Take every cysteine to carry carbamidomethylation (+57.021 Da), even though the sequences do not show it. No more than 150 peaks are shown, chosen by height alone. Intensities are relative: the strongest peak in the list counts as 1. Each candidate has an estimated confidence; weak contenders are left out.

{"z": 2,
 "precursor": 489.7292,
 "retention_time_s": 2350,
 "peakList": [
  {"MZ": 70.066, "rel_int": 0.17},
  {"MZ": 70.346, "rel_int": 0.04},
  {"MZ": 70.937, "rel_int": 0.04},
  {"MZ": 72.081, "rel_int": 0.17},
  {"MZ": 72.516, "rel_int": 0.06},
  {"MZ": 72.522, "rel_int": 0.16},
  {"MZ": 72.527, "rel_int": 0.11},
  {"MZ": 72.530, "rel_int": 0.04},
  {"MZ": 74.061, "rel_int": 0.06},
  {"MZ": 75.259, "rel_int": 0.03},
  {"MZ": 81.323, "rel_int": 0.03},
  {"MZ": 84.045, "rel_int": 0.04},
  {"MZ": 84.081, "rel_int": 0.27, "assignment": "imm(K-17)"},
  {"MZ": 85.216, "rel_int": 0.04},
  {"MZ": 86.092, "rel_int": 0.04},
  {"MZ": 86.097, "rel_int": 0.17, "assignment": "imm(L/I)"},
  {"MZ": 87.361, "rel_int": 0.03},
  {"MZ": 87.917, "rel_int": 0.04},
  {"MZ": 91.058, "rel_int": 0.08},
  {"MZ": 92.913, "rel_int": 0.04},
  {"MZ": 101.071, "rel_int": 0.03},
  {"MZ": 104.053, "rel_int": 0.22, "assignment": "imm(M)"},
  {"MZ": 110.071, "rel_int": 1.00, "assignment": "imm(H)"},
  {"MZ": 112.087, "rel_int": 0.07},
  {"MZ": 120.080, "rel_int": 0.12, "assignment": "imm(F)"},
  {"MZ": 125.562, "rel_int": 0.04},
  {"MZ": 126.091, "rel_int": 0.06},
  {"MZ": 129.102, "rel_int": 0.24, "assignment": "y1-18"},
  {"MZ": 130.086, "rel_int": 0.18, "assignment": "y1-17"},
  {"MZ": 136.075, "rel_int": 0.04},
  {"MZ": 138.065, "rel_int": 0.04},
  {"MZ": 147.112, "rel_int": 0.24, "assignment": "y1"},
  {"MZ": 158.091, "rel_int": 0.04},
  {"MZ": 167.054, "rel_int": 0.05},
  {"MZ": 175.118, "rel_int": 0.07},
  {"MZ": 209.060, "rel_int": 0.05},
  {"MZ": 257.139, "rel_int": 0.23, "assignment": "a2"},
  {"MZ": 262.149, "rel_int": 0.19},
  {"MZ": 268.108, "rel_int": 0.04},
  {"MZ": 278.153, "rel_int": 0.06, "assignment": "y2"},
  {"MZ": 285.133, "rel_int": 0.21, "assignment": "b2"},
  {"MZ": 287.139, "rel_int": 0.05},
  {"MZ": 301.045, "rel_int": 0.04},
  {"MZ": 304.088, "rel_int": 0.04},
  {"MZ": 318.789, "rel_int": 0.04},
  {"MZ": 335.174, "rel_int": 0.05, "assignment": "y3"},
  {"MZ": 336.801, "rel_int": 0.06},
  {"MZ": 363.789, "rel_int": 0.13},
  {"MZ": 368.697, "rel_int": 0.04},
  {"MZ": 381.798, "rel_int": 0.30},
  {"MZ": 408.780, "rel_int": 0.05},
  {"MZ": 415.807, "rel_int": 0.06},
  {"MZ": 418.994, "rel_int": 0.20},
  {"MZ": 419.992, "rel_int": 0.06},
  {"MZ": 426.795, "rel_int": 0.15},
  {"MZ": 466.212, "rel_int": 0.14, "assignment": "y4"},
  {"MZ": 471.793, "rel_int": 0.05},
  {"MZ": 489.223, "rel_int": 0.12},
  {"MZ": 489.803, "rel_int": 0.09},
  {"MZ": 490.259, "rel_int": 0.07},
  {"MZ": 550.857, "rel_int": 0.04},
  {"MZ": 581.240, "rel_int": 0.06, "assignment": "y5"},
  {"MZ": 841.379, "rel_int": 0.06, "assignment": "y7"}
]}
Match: HFLDMGMK
Certainty: confident, 99%
Mods: none; Calculated monoisotopic mass: 977.4463 Da; Error: -2.5 ppm; Intensity explained: 48%; Backbone bonds with an ion: 7 of 7; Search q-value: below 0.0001; From protein: UDP-glucose/GDP-mannose dehydrogenase family protein (NITMOv2_3370, A0A0K2GGL3); Residues: 389-396; Organism: Nitrospira moscoviensis; Order taken from the database: none

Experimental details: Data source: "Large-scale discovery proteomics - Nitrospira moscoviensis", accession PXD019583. Taxon: Nitrospira moscoviensis. Conditions of this sample: run type: fraction series; strain: M-1; genome: NZ_CP011801.1; material: cells; medium: NOB mineral salts medium with nitrite; setting: membrane bioreactor, steady state; extract: soluble protein fraction, high pH reversed-phase fractionated; fraction: high pH fraction 8. Proteins were cut into peptides with trypsin. Analysis was carried out on Q Exactive.